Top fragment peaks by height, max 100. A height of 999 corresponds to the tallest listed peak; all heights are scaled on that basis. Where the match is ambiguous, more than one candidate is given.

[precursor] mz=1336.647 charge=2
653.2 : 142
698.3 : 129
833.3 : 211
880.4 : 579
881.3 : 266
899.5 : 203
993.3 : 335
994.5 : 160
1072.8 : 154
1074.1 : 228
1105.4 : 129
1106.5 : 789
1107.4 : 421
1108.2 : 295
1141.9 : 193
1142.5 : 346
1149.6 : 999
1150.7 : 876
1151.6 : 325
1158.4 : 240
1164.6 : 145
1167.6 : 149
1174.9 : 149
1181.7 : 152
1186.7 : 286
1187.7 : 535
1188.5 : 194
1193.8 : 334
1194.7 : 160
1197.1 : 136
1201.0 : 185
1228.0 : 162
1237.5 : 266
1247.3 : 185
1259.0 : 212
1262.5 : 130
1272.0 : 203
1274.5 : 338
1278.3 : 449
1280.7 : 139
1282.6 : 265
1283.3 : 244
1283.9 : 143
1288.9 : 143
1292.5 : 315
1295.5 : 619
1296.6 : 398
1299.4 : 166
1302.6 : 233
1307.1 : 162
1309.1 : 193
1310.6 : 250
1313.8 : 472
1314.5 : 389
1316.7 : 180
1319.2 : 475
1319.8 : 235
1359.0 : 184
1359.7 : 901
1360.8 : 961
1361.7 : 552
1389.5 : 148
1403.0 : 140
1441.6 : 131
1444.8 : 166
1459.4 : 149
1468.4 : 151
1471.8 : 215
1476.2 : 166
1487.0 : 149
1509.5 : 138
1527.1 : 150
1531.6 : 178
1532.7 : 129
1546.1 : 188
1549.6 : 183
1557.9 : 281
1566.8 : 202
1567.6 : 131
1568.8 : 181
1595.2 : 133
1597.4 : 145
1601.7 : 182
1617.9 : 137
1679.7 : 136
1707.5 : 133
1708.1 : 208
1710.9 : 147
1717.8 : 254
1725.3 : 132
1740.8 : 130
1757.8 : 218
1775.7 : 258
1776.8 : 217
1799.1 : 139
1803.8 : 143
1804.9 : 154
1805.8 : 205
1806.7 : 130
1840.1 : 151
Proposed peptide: EQLFSTYSDNQPGVLIQVYEGER
P(correct): 45%
Lower-ranked matches: EQIFSTYSDNQPGVLIQVYEGER (45%)
I/L variants: identical fragment masses.
Neutral mass: 2671.279 Da
Ion assignments, assuming the first: 653.2 [y5]; 880.4 [y7]; 993.3 [y8]; 1106.5 [y9]; 1262.5 [y11]; 1359.7 [y12]; 1601.7 [y14]; 1803.8 [y16]; 1272.0 [y22^2]; 1313.8 [b11]; 1566.8 [b14]; 1679.7 [b15]; 1167.6 [b10-H2O]; 1295.5 [b11-H2O]; 1549.6 [b14-NH3]; 881.3 [y7 13C]; 994.5 [y8 13C]; 1107.4 [y9 13C]; 1296.6 [b11-H2O 13C]; 1360.8 [y12 13C]; 1804.9 [y16 13C]

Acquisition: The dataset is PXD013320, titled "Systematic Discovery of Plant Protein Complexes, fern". The sample under study is from Ceratopteris richardii. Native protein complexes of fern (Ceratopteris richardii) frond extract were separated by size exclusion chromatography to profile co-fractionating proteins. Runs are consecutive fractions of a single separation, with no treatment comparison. The sample: run type: fraction series; material: frond extract; extract: native extract, size exclusion chromatography. Proteolysis: trypsin. Tandem mass spectra were obtained on Orbitrap Fusion. Fragment masses are of low resolution, good to about 0.5 m/z.